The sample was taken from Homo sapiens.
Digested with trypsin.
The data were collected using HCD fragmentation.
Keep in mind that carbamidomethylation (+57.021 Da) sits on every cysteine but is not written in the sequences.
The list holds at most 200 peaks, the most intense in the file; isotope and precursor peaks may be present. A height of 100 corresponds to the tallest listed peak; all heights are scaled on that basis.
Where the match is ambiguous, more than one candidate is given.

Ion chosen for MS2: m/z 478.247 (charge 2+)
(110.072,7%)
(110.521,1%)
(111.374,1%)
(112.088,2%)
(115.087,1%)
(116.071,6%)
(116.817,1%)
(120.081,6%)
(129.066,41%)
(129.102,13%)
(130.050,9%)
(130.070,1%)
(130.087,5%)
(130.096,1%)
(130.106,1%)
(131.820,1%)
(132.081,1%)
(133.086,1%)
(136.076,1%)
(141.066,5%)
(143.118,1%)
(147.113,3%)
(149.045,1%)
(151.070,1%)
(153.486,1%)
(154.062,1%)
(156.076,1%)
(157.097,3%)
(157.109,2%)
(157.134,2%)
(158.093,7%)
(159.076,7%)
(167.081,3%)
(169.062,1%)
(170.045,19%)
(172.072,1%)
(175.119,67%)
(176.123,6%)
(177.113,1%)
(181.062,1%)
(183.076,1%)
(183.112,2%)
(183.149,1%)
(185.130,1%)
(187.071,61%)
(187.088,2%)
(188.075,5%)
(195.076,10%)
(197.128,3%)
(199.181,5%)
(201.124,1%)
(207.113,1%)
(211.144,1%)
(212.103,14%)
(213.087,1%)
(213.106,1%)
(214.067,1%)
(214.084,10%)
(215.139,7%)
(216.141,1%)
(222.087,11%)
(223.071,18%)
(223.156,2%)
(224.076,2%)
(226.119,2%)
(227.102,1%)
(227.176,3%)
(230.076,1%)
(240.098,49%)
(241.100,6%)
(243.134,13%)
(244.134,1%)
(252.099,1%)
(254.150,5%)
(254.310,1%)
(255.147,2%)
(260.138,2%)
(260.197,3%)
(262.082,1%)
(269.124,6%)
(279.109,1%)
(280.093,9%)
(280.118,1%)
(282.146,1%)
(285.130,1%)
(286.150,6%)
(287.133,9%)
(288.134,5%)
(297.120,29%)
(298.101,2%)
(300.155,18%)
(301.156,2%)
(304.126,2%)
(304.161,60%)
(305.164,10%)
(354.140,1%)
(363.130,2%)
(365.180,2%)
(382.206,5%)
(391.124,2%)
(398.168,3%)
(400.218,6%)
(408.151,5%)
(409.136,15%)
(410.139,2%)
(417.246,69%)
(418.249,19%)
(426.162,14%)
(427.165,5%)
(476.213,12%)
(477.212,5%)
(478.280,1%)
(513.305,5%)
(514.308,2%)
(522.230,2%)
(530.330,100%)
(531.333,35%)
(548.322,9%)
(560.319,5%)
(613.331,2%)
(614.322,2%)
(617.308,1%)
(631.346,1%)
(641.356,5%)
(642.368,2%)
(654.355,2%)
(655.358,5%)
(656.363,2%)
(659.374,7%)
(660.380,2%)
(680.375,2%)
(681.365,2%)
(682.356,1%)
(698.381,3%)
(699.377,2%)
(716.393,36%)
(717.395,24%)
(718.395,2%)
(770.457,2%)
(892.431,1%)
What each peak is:
| m/z | ion |
|---|---|
| 175.119 | y1 +R |
| 304.161 | y2 +E |
| 417.246 | y3 +L |
| 530.330 | y4 +L |
| 659.374 | y5 +E |
| 716.393 | y6 +G |
| 240.098 | b2 +[-17.0265]-QQ |
| 297.120 | b3 +G |
| 426.162 | b4 +E |
| 157.109 | y1-H2O |
| 158.093 | y1-NH3 |
| 286.150 | y2-H2O |
| 287.133 | y2-NH3 |
| 400.218 | y3-NH3 |
| 513.305 | y4-NH3 |
| 641.356 | y5-H2O |
| 698.381 | y6-H2O |
| 222.087 | b2-H2O |
| 223.071 | b2-NH3 |
| 279.109 | b3-H2O |
| 280.093 | b3-NH3 |
| 408.151 | b4-H2O |
| 409.136 | b4-NH3 |
| 212.103 | a2 |
| 269.124 | a3 |
| 398.168 | a4 |
| 159.076 | internal GE-CO |
| 169.062 | internal GE-H2O |
| 187.071 | internal GE |
| 199.181 | internal LL-CO |
| 215.139 | internal EL-CO |
| 227.176 | internal LL |
| 243.134 | internal EL |
| 282.146 | internal GEL-H2O |
| 300.155 | internal GEL |
| 112.088 | Imm-R-NH3 |
| 176.123 | y1 M+1 |
| 188.075 | internal GE M+1 |
| 213.106 | a2 M+1 |
| 216.141 | internal EL-CO M+1 |
| 224.076 | b2-NH3 M+1 |
| 241.100 | b2 M+1 |
| 301.156 | internal GEL M+1 |
| 305.164 | y2 M+1 |
| 410.139 | b4-NH3 M+1 |
| 418.249 | y3 M+1 |
| 427.165 | b4 M+1 |
| 514.308 | y4-NH3 M+1 |
| 531.333 | y4 M+1 |
| 660.380 | y5 M+1 |
| 717.395 | y6 M+1 |
| 718.395 | y6 M+2 |
Best match: [-17.0265]-QQGELLER (prob. 0.99)
Mods: cyclisation to pyroglutamate on the N-terminus; Theoretical neutral mass: 954.4771 Da; Cleavages seen: 6 of 7; Source protein: Zinc finger E-box-binding homeobox 1 (ZEB1, P37275); Location: 742-749